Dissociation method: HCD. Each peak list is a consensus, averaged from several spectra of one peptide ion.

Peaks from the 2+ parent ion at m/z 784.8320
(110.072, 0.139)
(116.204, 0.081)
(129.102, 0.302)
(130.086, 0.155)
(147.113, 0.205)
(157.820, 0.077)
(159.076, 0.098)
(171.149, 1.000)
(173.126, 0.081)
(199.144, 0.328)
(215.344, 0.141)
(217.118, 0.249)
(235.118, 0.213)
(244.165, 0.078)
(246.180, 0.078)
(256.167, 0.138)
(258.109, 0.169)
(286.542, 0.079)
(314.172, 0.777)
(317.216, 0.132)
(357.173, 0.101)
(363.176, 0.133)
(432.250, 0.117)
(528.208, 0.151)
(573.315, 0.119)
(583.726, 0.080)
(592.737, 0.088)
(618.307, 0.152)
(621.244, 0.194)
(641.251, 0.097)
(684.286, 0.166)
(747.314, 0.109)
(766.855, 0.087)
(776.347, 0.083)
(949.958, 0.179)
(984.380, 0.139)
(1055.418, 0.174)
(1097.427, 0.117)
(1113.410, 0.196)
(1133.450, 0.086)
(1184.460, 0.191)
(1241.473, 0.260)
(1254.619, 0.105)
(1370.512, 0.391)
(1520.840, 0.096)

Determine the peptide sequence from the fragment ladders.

The precursor ion at m/z 784.8320 carries charge 2+, so its neutral mass is 1567.649 Da.

y fragments, read from the C-terminus, starting with one water and one proton (19.018):
y1 147.113: +128.095 = K
y2 246.180: +99.067 = V
y3 317.216: +71.036 = A
y4 432.250: +115.034 = D
y6 618.307: +186.057 = a mass that would fit A + D, or E + G
y(n) 1113.410: +495.103 = residues not identified by this step
y(n) 1184.460: +71.050 = A
y(n) 1370.512: +186.052 = a mass that would fit A + D, or E + G
What remains between the final y ion and the whole peptide (MH+)? 198.14 = a mass that would fit V + V

The b ions, taken from the N-terminus, build up from a proton (1.007):
b2 199.144: +198.137 = a mass that would fit V + V
b3 256.167: +57.023 = G

Joining the ladders at b 256.167 and y 1184.460: 129.04 = E

Combined: <198.137>GEA<495.103><186.057>DAVK. These steps give only the mass of each gap.

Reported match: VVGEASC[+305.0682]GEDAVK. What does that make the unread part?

The gap of 198.137 is VV, calculated 198.137.
The gap of 495.103 is SC[+305.0682], calculated 495.109.
The gap of 186.057 is GE, calculated 186.064.
Calculated mass 1567.649 Da; observed 1567.649 Da.

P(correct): 99%
Ions assigned:
* 129.102 = y1-H2O
* 130.086 = y1-NH3
* 147.113 = y1
* 159.076 = internal AS
* 171.149 = a2
* 199.144 = b2
* 246.180 = y2
* 256.167 = b3
* 258.109 = internal GEA
* 317.216 = y3
* 357.173 = internal VGEA
* 432.250 = y4
* 583.726 = y9-H2O 2+
* 592.737 = y9 2+
* 618.307 = y6
* 776.347 = precursor-NH3 2+
* 1113.410 = y8
* 1184.460 = y9
* 1370.512 = y11